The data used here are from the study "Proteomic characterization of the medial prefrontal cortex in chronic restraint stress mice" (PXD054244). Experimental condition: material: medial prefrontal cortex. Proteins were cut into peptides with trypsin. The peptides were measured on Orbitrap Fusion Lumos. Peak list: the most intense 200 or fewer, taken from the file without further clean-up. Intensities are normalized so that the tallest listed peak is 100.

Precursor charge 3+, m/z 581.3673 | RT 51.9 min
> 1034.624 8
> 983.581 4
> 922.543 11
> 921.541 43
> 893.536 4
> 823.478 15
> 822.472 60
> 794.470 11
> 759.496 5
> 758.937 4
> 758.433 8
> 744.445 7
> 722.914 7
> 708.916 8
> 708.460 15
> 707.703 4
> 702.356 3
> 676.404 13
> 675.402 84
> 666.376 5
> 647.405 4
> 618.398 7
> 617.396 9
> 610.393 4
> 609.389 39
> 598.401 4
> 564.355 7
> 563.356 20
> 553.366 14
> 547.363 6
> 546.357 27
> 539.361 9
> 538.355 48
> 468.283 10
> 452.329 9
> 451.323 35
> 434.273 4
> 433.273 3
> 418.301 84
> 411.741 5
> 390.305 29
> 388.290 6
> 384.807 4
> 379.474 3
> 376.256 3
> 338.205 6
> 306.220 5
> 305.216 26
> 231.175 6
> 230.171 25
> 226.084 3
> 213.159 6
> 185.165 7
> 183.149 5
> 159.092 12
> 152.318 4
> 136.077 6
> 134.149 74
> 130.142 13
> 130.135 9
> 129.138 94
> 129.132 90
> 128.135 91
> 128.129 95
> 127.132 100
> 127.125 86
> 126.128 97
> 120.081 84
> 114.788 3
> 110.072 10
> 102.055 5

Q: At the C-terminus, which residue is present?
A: K, lysine.

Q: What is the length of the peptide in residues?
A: Its length is 10 residues.

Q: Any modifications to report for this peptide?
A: Yes, list a TMTpro tag on the N-terminus and a TMTpro tag on K10.

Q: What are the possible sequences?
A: (tmtpro)-LQEFVLVASK(tmtpro) - secure

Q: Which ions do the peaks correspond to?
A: {"102.055": "immonium E", "120.081": "immonium F", "126.128": "reporter", "127.125": "reporter", "127.132": "reporter", "128.129": "reporter", "128.135": "reporter", "129.132": "reporter", "129.138": "reporter", "130.135": "reporter", "130.142": "reporter", "134.149": "reporter", "185.165": "internal-VL-CO", "213.159": "internal-VL", "305.216": "whole tag", "306.220": "whole tag 13C", "390.305": "a1", "418.301": "b1", "451.323": "y1", "452.329": "y1 13C", "538.355": "y2", "539.361": "y2 13C", "546.357": "b2", "547.363": "b2 13C", "609.389": "y3", "610.393": "y3 13C", "647.405": "a3", "675.402": "b3", "676.404": "b3 13C", "708.460": "y4", "822.472": "b4", "823.478": "b4 13C", "921.541": "b5", "922.543": "b5 13C", "1034.624": "b6"}

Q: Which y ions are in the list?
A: y1, y2, y3 and y4.